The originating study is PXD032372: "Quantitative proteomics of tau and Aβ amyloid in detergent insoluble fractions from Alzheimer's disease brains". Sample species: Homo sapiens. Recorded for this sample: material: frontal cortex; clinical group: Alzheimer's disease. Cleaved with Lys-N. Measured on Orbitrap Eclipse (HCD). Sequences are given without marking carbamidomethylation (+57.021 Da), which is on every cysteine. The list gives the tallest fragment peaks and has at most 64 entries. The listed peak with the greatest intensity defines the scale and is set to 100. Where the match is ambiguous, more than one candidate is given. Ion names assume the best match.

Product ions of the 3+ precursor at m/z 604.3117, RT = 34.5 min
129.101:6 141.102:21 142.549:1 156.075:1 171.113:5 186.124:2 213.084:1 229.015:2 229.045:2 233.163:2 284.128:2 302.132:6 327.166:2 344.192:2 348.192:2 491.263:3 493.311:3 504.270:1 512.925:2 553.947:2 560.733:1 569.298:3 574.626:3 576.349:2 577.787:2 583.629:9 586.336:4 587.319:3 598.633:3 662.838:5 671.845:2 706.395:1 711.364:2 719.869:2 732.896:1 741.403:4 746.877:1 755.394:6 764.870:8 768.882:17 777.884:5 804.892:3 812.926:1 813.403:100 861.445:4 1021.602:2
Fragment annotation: y8 813.403, y15++ 764.870, b2 186.124, b9 861.445, b13++ 671.845, b16++ 812.926, y16-NH3++ 804.892, b13-H2O++ 662.838, parent-NH3+++ 598.633, int(KSQ) 344.192
Call: GKPPAQQPGHEKSQPGPA
Assignment confidence: 0.30
Runners-up: KGPEFRSRSKM[+15.9949]KTEN (confidence 0.25)
More than one peptide fits the precursor and some of the fragments.
Measured neutral mass: 1809.913 Da